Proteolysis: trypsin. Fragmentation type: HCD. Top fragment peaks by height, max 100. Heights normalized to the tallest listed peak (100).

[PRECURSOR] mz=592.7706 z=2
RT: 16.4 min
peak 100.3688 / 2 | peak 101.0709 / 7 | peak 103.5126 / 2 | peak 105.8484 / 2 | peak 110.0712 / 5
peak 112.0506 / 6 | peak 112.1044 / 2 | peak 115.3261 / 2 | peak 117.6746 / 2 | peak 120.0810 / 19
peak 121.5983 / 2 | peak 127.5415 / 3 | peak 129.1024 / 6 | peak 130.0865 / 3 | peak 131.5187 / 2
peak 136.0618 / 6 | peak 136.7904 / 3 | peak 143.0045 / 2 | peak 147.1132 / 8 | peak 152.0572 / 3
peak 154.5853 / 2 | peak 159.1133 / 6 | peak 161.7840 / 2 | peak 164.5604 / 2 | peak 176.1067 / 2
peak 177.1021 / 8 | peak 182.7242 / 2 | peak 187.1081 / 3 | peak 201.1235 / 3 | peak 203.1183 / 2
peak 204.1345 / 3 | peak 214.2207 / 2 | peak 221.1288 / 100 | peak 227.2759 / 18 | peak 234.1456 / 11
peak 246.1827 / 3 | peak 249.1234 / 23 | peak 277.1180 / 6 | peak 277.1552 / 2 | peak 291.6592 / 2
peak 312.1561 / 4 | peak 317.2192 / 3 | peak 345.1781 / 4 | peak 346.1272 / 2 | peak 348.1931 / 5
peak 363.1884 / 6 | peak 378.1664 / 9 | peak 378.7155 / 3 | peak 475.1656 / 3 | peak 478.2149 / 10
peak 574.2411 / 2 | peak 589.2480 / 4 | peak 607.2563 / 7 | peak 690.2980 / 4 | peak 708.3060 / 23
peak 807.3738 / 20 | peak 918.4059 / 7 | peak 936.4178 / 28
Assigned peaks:
y1	147.1132
y2	234.1456
y3	363.1884
y4	478.2149
y5	607.2563
y6	708.3060
y7	807.3738
y8	936.4178
b2	249.1234
b3	378.1664
y1-H2O	129.1024
y1-NH3	130.0865
y3-H2O	345.1781
y5-H2O	589.2480
y6-H2O	690.2980
y8-H2O	918.4059
a2	221.1288
internal-VT	201.1235
internal-FE	277.1180
internal-TED	346.1272
internal-TEDE	475.1656
imm(F)	120.0810
Assignment: TFEVTEDESK
Assignment confidence: very strong, 99%
Share of listed intensity explained: 71%; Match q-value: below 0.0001; Observed mass: 1183.527 Da